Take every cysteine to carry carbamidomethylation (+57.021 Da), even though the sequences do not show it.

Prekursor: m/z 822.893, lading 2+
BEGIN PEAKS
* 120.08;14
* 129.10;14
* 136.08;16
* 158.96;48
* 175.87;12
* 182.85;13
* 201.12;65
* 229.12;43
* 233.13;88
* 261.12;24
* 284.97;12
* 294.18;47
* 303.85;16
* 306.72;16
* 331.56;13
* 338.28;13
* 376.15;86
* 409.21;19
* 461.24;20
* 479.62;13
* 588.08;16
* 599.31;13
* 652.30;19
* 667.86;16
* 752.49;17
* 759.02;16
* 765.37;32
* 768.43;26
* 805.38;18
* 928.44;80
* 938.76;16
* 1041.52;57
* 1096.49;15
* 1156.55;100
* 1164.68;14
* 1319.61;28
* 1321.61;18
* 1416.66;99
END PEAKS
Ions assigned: imm F 120.08; y1-H2O 129.10; imm Y 136.08; a2 201.12; b2 229.12; internal-PY-CO 233.13; internal-PY 261.12; y2 294.18; internal-PYD 376.15; y3 409.21; internal-PYDIY 652.30; y6 765.37; y7 928.44; y8 1041.52; y9 1156.55; y10 1319.61; y11 1416.66
Leading candidate: VEPYDIYNEIDFK
Assignment confidence: 99%
Formula: C77H109N15O25; Calculated monoisotopic mass: 1643.7719 Da; Matched intensity: 70%; Protein match: NADH-quinone oxidoreductase subunit D (nuoD, A0A060HPD0); Protein's organism: Nitrososphaera viennensis; Observed mass: 1643.771 Da; Order not fixed by the main ion series: V1-E2, N8-I10, F12-K13

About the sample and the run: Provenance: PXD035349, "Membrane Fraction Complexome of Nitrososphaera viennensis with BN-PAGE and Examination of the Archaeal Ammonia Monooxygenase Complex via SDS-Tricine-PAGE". Material from Nitrososphaera viennensis EN76 was analysed. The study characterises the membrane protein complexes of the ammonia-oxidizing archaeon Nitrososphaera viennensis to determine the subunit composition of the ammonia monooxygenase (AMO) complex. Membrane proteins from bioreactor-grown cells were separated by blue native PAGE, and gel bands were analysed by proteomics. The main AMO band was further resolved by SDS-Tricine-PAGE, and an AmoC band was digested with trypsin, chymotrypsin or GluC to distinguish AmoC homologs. Sample conditions: strain: EN76; material: membrane fraction; medium: freshwater medium with ammonium chloride and pyruvate; setting: continuous bioreactor culture; extract: n-dodecyl-beta-D-maltoside solubilised membrane proteins, gel bands. Protein digestion was performed with trypsin. What were the spectra measured on? Q Exactive HF. Where isotope peaks gave a fragment's charge, it was converted to its singly charged m/z.